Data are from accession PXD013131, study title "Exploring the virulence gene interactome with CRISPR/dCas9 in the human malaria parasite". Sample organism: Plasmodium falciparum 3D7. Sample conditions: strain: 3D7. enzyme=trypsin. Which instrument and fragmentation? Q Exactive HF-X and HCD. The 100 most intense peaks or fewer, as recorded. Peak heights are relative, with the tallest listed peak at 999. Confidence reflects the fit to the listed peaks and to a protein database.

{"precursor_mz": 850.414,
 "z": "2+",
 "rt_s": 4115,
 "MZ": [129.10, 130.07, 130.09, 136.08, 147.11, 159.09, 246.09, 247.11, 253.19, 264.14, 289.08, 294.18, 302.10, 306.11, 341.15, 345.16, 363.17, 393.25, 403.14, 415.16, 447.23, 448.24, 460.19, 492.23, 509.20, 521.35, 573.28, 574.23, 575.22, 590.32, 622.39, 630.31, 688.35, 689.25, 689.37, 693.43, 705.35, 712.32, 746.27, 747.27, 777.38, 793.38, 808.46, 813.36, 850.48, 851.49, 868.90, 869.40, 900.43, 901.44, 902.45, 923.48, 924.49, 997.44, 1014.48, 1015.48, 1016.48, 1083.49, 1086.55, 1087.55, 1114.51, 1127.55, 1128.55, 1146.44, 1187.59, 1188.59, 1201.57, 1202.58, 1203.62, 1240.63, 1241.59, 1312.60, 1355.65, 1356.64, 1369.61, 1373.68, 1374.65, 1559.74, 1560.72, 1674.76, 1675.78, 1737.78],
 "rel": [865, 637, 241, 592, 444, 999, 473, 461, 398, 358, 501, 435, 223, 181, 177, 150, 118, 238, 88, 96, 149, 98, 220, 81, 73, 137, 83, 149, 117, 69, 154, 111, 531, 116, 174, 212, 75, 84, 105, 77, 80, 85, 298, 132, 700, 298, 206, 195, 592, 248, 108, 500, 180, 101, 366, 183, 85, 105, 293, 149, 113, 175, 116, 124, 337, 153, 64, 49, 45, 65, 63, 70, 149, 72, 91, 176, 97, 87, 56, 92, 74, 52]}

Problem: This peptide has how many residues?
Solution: 15 residues.

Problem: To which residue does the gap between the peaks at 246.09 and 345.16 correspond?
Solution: Spacing 99.07 -> valine (V), residue mass 99.07.

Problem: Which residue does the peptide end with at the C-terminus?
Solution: K (lysine).

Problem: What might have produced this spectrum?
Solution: MNVDLLNPDPVEESK, probability 0.99

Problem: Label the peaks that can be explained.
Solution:
ion	m/z
y_1	147.11
y_4	492.23
y_6	688.35
y_8	900.43
y_9	1014.48
y_10	1127.55
y_11	1240.63
y_12	1355.65
b_2	246.09
b_3	345.16
b_4	460.19
b_5	573.28
y_1-H2O	129.10
y_1-NH3	130.09
y_9-NH3	997.44
y_8 isotope	901.44
y_9 isotope	1015.48
y_9 2nd isotope	1016.48
y_10 isotope	1128.55

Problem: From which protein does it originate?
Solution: 40S ribosomal protein S27 (PF3D7_1308300, Q8IEN2), residues 1 to 15.

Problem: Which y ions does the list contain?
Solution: y1, y4, y6, y8, y9, y10, y11 and y12.

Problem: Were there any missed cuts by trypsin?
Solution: None present.

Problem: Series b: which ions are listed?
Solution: b2, b3, b4 and b5.